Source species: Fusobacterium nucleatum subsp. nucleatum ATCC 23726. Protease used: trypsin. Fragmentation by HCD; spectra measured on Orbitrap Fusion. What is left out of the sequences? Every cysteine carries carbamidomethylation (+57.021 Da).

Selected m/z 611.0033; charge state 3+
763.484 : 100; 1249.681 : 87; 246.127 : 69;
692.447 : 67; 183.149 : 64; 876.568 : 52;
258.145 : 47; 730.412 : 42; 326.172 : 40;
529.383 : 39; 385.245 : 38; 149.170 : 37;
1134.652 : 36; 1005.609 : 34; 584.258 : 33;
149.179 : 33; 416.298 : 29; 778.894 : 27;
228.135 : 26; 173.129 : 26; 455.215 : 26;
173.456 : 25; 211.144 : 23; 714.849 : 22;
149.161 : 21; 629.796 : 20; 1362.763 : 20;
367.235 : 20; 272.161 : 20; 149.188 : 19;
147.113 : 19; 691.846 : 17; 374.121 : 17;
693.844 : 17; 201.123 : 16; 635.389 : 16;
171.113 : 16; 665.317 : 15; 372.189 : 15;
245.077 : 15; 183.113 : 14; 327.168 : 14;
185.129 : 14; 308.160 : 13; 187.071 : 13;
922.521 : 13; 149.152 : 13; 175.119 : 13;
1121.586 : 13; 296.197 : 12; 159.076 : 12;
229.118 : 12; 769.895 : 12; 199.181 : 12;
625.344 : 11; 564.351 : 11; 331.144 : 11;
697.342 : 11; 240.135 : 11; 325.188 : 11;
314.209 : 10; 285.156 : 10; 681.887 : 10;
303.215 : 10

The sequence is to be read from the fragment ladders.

At charge 3+, a precursor m/z of 611.0033 gives a neutral mass of 1829.988 Da.

Start at 19.018 (water plus a proton) and follow the y series from the C-terminus:
y1 147.113: +128.095 = K
y2 303.215: +156.102 = R
y3 416.298: +113.083 = L/I
y4 529.383: +113.085 = L/I
y5 692.447: +163.064 = Y
y6 763.484: +71.037 = A
y7 876.568: +113.084 = L/I
y8 1005.609: +129.041 = E
y9 1134.652: +129.043 = E
y10 1249.681: +115.029 = D
y11 1362.763: +113.082 = L/I
What remains between the final y ion and the whole peptide (MH+)? 468.23 = residues not identified by this step

b ions, from the N-terminus, starting at a proton (1.007):
b 258.145: +257.138 = maybe E + K, or R + T; order not shown
b 372.189: +114.044 = N

Across the two ladders, b 372.189 to the complement of y 1362.763: 97.05 = P

Sequence with mass gaps: [257.138 Da]NPLDEELAYLLRK. Read L as L or I.

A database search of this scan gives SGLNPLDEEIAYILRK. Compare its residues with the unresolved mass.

SGL weighs 257.138, for the gap of 257.138.
Total: 1829.989 Da calculated, 1829.988 Da from the precursor.

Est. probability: 99%
What each peak is: {"147.113": "y(1)", "303.215": "y(2)", "416.298": "y(3)", "529.383": "y(4)", "692.447": "y(5)", "763.484": "y(6)", "876.568": "y(7)", "1005.609": "y(8)", "1134.652": "y(9)", "1249.681": "y(10)", "625.344": "y(10)++", "1362.763": "y(11)", "681.887": "y(11)++", "730.412": "y(12)++", "258.145": "b(3)", "372.189": "b(4)", "240.135": "b(3)-H2O", "171.113": "int. GL", "183.149": "int. PL-CO", "185.129": "int. IA", "201.123": "int. LD-CO", "211.144": "int. PL", "228.135": "int. LN", "229.118": "int. LD", "245.077": "int. DE", "285.156": "int. GLN", "325.188": "int. LNP", "326.172": "int. PLD", "374.121": "int. DEE", "455.215": "int. PLDE", "584.258": "int. PLDEE", "697.342": "int. PLDEEI"}